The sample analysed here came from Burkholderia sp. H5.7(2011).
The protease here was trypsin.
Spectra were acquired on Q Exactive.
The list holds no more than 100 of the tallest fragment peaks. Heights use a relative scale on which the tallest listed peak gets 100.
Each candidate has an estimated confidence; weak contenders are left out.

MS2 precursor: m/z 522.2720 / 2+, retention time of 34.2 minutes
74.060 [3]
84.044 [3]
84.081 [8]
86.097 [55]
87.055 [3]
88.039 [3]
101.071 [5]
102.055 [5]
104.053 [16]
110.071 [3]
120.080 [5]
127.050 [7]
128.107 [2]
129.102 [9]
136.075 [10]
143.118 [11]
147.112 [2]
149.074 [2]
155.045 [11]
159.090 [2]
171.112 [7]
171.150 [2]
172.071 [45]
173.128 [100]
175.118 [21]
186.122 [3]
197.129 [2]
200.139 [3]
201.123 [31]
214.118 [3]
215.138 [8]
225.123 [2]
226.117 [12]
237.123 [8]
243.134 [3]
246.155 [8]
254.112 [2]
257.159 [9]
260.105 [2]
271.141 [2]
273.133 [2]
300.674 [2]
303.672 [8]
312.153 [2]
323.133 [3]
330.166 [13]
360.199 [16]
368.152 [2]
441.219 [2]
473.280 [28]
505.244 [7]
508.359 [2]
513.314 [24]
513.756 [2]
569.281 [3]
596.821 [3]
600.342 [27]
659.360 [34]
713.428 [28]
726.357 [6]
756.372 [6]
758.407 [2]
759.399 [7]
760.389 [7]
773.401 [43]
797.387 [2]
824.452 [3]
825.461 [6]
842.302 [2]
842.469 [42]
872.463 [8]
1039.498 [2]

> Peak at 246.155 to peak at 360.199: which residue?
The distance between the peaks is 114.044, which fits the residue mass of asparagine (N), 114.043.

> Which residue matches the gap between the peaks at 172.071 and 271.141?
The gap equals 99.070 and corresponds to valine (V), which has a residue mass of 99.068.

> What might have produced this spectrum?
GNVNWLNAR
Certainty: almost certain, 99%

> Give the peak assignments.
immonium L/I = 86.097; immonium N = 87.055; b2-NH3 = 155.045; immonium W = 159.090; b2 = 172.071; y1 = 175.118; y2 = 246.155; b3-NH3 = 254.112; b3 = 271.141; y3 = 360.199; b4-NH3 = 368.152; y4 = 473.280; p-NH3++ = 513.756; y5 = 659.360; y6-NH3 = 756.372; y6 = 773.401; y7 = 872.463

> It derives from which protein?
Glutamate synthase [NADPH] large chain (JAO13_33755, A0A8I1ATF8, Burkholderia cepacia), residues 270 to 278 (other genes whose proteins hold it: 20).

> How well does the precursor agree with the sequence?
The m/z calculates to 522.2727, so the error is -1.3 ppm.

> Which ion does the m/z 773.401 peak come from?
The ion observed at m/z 773.401 is y6. It represents the last 6 residues (NWLNAR), charge 1+.